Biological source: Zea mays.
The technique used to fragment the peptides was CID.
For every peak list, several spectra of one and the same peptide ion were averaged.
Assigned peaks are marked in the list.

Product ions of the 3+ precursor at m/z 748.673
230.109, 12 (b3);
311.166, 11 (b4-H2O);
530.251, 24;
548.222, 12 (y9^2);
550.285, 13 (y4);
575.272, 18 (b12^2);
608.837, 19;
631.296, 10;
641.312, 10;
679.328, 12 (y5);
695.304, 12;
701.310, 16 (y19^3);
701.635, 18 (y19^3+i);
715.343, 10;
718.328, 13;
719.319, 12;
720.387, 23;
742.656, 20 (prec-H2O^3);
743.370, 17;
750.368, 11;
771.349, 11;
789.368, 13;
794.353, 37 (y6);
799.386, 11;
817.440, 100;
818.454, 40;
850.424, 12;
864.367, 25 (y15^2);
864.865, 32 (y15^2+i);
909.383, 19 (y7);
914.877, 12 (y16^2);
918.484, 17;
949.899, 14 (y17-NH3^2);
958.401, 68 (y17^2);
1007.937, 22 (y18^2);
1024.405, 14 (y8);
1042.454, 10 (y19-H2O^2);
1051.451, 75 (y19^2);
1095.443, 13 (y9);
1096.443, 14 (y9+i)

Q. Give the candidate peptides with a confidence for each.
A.
1) AASVSTPHTPAEADDDEDIFR (prob. 99%)